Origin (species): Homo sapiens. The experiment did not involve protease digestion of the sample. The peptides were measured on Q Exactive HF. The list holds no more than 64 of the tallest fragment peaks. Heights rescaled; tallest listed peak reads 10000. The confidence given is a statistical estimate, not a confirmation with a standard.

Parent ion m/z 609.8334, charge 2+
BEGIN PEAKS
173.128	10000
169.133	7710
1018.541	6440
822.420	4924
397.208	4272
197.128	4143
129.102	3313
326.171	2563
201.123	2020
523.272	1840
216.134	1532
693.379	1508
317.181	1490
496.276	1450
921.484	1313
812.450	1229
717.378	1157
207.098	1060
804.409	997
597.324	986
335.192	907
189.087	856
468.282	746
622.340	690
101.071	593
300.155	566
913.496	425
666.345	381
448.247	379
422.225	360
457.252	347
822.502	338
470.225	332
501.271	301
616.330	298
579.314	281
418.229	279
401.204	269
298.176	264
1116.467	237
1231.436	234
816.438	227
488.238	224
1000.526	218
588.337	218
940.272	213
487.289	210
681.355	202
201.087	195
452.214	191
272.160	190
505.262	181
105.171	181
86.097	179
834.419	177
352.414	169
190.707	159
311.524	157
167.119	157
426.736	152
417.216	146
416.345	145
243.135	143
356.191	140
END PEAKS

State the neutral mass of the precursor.
1217.652 Da, from (m/z − 1.00728) × 2.

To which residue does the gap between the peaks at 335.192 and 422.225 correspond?
The spacing comes out at 87.033. That corresponds to serine (S), residue mass 87.032.

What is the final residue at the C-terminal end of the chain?
Residue: serine (S).

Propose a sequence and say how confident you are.
TVPVEAVTSKTS
Match confidence: 0.99

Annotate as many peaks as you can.
169.133 internal VP-CO | 173.128 a2 | 189.087 y2-H2O | 197.128 internal VP | 201.087 internal EA | 201.123 b2 | 207.098 y2 | 216.134 internal SK | 272.160 internal AVT | 298.176 b3 | 300.155 internal VEA | 317.181 y3-H2O | 326.171 internal PVE | 335.192 y3 | 397.208 internal PVEA | 401.204 internal EAVT | 418.229 internal TSKT | 422.225 y4 | 496.276 internal PVEAV | 505.262 y5-H2O | 523.272 y5 | 579.314 b6-H2O | 597.324 b6 | 622.340 y6 | 693.379 y7 | 804.409 y8-H2O | 822.420 y8 | 921.484 y9 | 1000.526 y10-H2O | 1018.541 y10

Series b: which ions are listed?
b2, b3 and b6.

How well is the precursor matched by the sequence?
The theoretical value, m/z 609.8324, yields a relative error of +1.6 ppm.

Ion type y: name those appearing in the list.
y2, y3, y4, y5, y6, y7, y8, y9 and y10.